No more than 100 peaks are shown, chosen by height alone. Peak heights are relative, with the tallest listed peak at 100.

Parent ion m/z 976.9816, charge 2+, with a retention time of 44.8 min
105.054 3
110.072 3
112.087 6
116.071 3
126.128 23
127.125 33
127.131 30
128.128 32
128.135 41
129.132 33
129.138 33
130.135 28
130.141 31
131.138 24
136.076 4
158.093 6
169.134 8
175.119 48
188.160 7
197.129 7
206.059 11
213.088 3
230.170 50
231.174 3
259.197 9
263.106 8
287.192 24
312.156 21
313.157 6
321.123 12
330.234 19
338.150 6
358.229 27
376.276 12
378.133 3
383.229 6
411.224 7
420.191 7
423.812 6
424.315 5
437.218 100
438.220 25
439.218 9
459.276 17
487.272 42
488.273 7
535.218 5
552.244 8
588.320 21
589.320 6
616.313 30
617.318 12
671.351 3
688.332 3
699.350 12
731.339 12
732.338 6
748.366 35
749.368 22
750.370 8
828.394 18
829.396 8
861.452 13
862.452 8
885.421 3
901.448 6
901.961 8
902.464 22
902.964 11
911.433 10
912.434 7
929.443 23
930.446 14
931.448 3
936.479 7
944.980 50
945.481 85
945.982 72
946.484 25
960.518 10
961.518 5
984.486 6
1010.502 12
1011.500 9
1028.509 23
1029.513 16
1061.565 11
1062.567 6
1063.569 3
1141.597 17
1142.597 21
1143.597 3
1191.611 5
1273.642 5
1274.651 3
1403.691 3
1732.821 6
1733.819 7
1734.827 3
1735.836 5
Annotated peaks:
112.087  imm(R-NH3)
126.128  reporter ion
127.125  reporter ion
127.131  reporter ion
128.128  reporter ion
128.135  reporter ion
129.132  reporter ion
129.138  reporter ion
130.135  reporter ion
130.141  reporter ion
131.138  reporter ion
158.093  y1-NH3
169.134  int PV-CO
175.119  y1
197.129  int PV
230.170  cleaved tag
231.174  cleaved tag iso1
259.197  a1
263.106  int VM[Dioxidation]
287.192  b1
312.156  int PVD
313.157  int PVD iso1
321.123  y2-NH3
330.234  a2
338.150  y2
358.229  b2
378.133  int M[Oxidation]ET
411.224  int PVDV
420.191  y3-NH3
437.218  y3
438.220  y3 iso1
459.276  a3
487.272  b3
488.273  b3 iso1
535.218  y4-NH3
552.244  y4
588.320  a4
589.320  a4 iso1
616.313  b4
617.318  b4 iso1
699.350  b5-CH4SO
731.339  y6-NH3
732.338  y6-NH3 iso1
748.366  y6
749.368  y6 iso1
750.370  y6 iso2
828.394  b6-CH4SO
829.396  b6-CH4SO iso1
861.452  y7
862.452  y7 iso1
929.443  b7-CH4SO
930.446  b7-CH4SO iso1
931.448  b7-CH4SO iso2
944.980  precursor-CH4SO++
945.481  precursor-CH4SO++ iso1
945.982  precursor-CH4SO++ iso2
946.484  precursor-CH4SO++ iso3
960.518  y8
961.518  y8 iso1
1028.509  b8-CH4SO
1029.513  b8-CH4SO iso1
1061.565  y9
1062.567  y9 iso1
1063.569  y9 iso2
1141.597  b9-CH4SO
1142.597  b9-CH4SO iso1
1143.597  b9-CH4SO iso2
1273.642  y11-CH4SO
1274.651  y11-CH4SO iso1
Proposed peptide: [TMT6plex]-GAEEM[Oxidation]ETVIPVDVM[Dioxidation]R
Conf.: fairly high, 90%
Other candidates: none found
Chemical formula: C78[13C]4H138N19[15N]O30S2; Theoretical neutral mass: 1951.9434 Da; Protein match: Parkinson disease protein 7 homolog (Park7, Q99LX0); Protein's organism: Mus musculus; Order taken from the database: M5-E6, P10-V11

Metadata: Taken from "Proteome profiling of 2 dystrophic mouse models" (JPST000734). This sample is of Mus musculus origin. Recorded for this sample: strain: C57BL/6 background; material: tibialis anterior muscle; health: mixed: healthy and Duchenne muscular dystrophy models; multiplexed genotypes: wild type, mdx, mdx52 (3 mice each); fraction: IEF fraction 15. For digestion, trypsin was used. MS2 spectra: HCD, acquired on Q Exactive.